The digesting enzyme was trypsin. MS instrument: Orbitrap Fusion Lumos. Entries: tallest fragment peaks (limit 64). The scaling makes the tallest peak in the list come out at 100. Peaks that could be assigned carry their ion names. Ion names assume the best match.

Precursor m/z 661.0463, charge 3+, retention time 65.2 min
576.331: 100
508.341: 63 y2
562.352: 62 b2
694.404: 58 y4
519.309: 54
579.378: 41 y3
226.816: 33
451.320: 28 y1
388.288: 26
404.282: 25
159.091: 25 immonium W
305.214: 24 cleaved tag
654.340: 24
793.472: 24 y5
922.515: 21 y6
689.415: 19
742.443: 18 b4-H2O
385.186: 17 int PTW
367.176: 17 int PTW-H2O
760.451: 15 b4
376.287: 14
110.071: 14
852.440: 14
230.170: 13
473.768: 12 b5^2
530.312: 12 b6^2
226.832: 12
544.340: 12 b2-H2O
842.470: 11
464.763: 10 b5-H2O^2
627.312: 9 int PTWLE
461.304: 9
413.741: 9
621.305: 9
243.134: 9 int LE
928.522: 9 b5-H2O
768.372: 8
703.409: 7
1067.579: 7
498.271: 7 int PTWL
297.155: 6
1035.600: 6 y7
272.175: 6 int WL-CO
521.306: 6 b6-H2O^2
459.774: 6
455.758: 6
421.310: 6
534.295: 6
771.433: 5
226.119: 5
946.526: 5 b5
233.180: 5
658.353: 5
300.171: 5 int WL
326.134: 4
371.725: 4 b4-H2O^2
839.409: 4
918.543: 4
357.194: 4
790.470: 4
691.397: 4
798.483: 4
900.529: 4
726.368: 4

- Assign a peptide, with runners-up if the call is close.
  EK(tmtpro)PTWLEVDAGK(tmtpro)
Certainty: 0.99

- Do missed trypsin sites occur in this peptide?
  No missed cleavages.

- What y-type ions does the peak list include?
  y1, y2, y3, y4, y5, y6 and y7.

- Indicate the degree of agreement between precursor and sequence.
  The calculated m/z equals 661.0465; accordingly, the error equals -0.3 ppm.